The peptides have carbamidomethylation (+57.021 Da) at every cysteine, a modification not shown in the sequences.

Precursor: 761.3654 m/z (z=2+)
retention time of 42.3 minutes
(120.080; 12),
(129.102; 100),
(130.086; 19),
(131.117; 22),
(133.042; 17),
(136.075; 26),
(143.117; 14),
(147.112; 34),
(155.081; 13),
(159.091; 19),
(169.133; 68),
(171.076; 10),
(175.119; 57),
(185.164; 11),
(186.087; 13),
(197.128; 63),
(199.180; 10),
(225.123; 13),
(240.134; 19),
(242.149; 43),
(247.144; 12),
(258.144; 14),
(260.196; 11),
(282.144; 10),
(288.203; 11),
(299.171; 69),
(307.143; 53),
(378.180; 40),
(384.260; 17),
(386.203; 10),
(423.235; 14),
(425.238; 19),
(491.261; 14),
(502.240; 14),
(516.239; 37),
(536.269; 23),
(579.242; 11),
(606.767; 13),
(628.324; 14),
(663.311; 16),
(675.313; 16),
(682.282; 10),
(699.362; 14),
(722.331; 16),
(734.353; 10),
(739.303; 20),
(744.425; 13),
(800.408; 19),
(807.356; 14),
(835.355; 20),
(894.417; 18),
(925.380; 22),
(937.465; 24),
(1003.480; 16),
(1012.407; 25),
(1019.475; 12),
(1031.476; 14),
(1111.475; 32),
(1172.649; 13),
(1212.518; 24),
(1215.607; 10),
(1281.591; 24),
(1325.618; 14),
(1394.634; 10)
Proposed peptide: PVIDCHTAHIACK [0.50]; PVLDCHTAHIACK [0.50]
The I/L forms fit the peaks equally well.
Ions assigned (top candidate): y1-H2O 129.102 | y1-NH3 130.086 | imm C(cam) 133.042 | y1 147.112 | a2 169.133 | b2 197.128 | y2 307.143 | y3 378.180 | int TAHI 423.235 | b4 425.238 | y4 491.261 | b9++ 516.239 | y10++ 606.767 | y5 628.324 | y11++ 663.311 | y6 699.362 | b6 722.331 | y7 800.408 | b8 894.417 | y8 937.465 | a9 1003.480 | b9 1031.476 | y10 1212.518 | b11 1215.607 | y11 1325.618

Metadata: Sample origin: Homo sapiens. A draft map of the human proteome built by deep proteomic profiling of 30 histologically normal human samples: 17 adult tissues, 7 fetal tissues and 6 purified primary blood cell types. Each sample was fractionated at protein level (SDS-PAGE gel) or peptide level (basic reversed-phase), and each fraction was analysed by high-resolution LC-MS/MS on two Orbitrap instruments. Recorded for this sample: clinical group: histologically normal; time: fetal; material: liver; extract: basic reversed-phase peptide fractionation; method: basic reversed-phase fractionation, LTQ Orbitrap Elite; fraction: 01. The technique used to fragment the peptides was HCD.